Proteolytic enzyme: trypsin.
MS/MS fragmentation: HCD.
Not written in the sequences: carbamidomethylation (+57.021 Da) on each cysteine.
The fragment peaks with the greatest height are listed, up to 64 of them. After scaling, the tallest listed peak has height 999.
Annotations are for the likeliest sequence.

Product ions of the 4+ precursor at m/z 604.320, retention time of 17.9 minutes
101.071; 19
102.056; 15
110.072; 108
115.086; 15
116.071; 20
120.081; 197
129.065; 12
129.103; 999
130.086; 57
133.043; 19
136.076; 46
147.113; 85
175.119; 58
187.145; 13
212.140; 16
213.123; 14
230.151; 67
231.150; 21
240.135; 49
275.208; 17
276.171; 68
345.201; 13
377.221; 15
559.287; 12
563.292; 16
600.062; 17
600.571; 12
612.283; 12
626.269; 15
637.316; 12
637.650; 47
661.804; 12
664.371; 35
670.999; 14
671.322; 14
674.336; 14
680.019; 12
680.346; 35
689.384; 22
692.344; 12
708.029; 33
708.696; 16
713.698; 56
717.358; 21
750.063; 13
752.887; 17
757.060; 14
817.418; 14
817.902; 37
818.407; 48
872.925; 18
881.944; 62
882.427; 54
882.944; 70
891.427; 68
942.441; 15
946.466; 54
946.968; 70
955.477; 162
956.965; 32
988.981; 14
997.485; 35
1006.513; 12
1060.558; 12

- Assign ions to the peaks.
  E immonium	102.056
F immonium	120.081
y1-H2O	129.103
y1-NH3	130.086
C(cam) immonium	133.043
y1	147.113
y2	275.208
b2	276.171
y5 2+	345.201
b3	377.221
parent-NH3 4+	600.062
y14 3+	637.316
y10-NH3 2+	664.371
b15 3+	670.999
y15 3+	680.019
y5	689.384
y16 3+	713.698
y11 2+	752.887
y12 2+	817.418
y13-H2O 2+	872.925
y13 2+	881.944
y14-H2O 2+	946.466
y14-NH3 2+	946.968
y14 2+	955.477
b15-NH3 2+	997.485
y8	1060.558

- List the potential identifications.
  FKTKFEECRKEIEEREKK
Reliability: almost certain

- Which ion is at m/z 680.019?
  The peak at m/z 680.019 is assigned to y15 3+, which represents the last 15 residues (KFEECRKEIEEREKK), charge 3+.

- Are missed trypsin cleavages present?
  6 missed, following K2, K4, R9, K10, R15 and K17.

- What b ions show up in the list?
  b2, b3 and b15.